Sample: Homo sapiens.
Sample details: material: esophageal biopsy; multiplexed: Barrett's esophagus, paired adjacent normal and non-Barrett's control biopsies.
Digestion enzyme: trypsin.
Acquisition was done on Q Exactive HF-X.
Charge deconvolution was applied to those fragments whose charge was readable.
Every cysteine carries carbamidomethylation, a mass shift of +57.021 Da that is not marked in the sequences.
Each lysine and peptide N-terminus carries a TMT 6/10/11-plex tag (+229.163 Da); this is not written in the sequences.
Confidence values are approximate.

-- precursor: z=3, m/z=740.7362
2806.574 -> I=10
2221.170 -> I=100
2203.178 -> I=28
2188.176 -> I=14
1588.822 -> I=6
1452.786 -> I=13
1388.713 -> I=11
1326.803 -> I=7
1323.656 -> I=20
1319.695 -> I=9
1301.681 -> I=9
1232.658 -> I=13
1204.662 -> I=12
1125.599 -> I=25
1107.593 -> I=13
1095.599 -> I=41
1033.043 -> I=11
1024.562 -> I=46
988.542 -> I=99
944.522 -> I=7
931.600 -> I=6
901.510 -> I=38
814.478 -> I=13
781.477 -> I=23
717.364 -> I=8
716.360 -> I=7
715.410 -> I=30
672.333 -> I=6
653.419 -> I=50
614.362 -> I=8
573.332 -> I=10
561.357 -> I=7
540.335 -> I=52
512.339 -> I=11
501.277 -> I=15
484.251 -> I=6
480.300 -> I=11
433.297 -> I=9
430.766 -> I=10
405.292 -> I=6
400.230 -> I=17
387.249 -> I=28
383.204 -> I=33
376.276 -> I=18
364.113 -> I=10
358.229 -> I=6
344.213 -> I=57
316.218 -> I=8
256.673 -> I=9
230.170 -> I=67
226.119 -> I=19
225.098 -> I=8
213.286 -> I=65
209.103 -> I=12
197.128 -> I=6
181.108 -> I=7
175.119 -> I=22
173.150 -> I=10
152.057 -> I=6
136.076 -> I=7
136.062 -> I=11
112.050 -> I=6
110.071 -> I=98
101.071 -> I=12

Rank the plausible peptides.
NPVLQQDAHSSVTITPQR, probability 99%

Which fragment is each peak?
immonium Q = 101.07, immonium H = 110.07, y1+ = 175.12, int(AH-CO) = 181.11, int(PV) = 197.13, int(AH) = 209.10, int(HS) = 225.10, int(PQ) = 226.12, whole tag = 230.17, a1+ = 316.22, b1+ = 344.21, y3-NH3+ = 383.20, y3+ = 400.23, y4-NH3+ = 484.25, y4+ = 501.28, a3+ = 512.34, b3+ = 540.34, y5+ = 614.36, b4+ = 653.42, y6+ = 715.41, b5+ = 781.48, y7+ = 814.48, y8+ = 901.51, y9+ = 988.54, b7+ = 1024.56, b8+ = 1095.60, y10-H2O+ = 1107.59, y10+ = 1125.60, a9+ = 1204.66, b9+ = 1232.66, b10-H2O+ = 1301.68, b10+ = 1319.70, b11-H2O+ = 1388.71, b13-H2O+ = 1588.82

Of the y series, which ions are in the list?
y1, y3, y4, y5, y6, y7, y8, y9 and y10.

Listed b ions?
b1, b3, b4, b5, b7, b8, b9 and b10.

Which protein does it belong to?
CD276 antigen (CD276, Q5ZPR3), residues 224 to 241.

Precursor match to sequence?
The calculated m/z comes out at 740.7360, for an error of +0.3 ppm.